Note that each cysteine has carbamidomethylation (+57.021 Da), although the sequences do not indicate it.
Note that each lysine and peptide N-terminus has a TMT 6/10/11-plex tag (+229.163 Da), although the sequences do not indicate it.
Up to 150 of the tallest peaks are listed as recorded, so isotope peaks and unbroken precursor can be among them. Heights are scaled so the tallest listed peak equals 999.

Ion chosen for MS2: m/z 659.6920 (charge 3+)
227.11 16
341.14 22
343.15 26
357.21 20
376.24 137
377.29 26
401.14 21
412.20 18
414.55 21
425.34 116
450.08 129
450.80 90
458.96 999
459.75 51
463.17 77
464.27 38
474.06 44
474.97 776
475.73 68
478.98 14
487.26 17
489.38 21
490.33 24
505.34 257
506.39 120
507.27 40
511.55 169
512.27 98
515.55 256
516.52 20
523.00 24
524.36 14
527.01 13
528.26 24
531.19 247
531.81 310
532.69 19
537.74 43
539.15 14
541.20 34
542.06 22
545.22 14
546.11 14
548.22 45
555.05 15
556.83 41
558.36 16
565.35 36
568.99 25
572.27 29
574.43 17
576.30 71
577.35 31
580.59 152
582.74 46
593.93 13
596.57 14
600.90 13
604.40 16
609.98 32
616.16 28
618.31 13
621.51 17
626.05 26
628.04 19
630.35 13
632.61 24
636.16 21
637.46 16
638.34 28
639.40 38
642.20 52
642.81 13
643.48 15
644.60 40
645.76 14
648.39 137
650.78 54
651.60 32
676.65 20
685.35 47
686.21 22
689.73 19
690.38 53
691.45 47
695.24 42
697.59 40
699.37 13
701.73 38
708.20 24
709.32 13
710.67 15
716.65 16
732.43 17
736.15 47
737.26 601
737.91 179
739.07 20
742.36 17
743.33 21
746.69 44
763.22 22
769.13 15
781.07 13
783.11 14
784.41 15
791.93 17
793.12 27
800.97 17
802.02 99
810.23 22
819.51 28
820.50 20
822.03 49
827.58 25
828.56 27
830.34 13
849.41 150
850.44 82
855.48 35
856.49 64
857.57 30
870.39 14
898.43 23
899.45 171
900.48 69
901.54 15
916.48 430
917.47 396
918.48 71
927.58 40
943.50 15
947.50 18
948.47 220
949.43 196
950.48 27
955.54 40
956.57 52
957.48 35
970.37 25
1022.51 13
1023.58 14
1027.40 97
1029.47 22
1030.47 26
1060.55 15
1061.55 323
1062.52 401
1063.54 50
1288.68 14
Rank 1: N[Deamidated]DFEIVLPENAEK (prob. 95%)
Precursor mass error: +1.7 ppm
Matched intensity: 47%
From protein: Cell division cycle 5-like protein (CDC5L, Q99459)
Protein positions: 488-500
Species: Homo sapiens
Neutral mass: 1976.054 Da
Interpreted peaks:
| m/z | ion |
|---|---|
| 376.24 | y1 |
| 377.29 | y1 isotope |
| 425.34 | b5²⁺ |
| 458.96 | y6²⁺ |
| 474.97 | b6²⁺ |
| 505.34 | y2 |
| 515.55 | y7²⁺ |
| 531.19 | b7²⁺ |
| 576.30 | y3 |
| 577.35 | y3 isotope |
| 690.38 | y4 |
| 737.26 | b11²⁺ |
| 819.51 | y5 |
| 849.41 | b5 |
| 850.44 | b5 isotope |
| 899.45 | y6-NH3 |
| 900.48 | y6-NH3 isotope |
| 916.48 | y6 |
| 948.47 | b6 |
| 1029.47 | y7 |
| 1061.55 | b7 |

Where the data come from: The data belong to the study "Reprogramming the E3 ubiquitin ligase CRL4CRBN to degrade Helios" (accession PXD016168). Derived from Homo sapiens. Peptides were produced with trypsin as the protease. Run on Orbitrap Fusion Lumos, fragmented with CID. The fragment scans are low resolution (about ±0.5 m/z).